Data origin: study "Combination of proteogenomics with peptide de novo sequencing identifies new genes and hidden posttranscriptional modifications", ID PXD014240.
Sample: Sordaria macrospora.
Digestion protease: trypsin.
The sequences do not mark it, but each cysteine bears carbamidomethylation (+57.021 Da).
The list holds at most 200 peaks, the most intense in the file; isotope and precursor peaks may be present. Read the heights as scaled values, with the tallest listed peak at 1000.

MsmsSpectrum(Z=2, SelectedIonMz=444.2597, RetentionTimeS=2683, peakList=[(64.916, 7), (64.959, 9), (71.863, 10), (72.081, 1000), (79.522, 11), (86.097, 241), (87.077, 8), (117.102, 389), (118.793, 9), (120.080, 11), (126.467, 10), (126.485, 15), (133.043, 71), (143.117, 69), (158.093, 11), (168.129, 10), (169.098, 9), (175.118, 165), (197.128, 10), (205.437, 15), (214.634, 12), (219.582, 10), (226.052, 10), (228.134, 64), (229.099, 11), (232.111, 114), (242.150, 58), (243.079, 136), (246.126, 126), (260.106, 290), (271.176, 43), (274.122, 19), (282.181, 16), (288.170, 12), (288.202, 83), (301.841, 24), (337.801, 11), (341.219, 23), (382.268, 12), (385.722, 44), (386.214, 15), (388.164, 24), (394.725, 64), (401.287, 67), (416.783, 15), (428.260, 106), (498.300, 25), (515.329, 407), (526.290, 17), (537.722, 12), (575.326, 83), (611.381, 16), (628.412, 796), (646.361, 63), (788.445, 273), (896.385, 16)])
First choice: VCLNILR
Assignment confidence: 0.99
Mods: only the fixed ones
Calculated monoisotopic mass: 886.5059 Da
Error: -1.1 ppm
Bond coverage: 6 of 6
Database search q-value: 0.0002
Source protein: NEDD8-conjugating enzyme UBC12 (SMACR_03110, A0A8S9A1D2)
Position in protein: 112-118
Precursor neutral mass: 886.505 Da
Residues the ladder does not order: none
Fragment ions: V immonium at 72.081, y5 at 628.412, y4 at 515.329, b2 at 260.106, y6 at 788.445, L/I immonium at 86.097, y1 at 175.118, int(CL-CO) at 246.126, a2 at 232.111, y2 at 288.202, C(cam) immonium at 133.043, y3 at 401.287, int(LN) at 228.134, y6++ at 394.725, y2-NH3 at 271.176, y4-NH3 at 498.300, int(CLN) at 388.164, int(LNI) at 341.219, int(CL) at 274.122, y5-NH3 at 611.381, y6-NH3++ at 386.214, y1-NH3 at 158.093
Further peaks fit a co-eluting peptide: AGLAFPVGR, 2+, precursor 444.26. Ions: b3 at 242.150, y4 at 428.260, y5 at 575.326, y6 at 646.361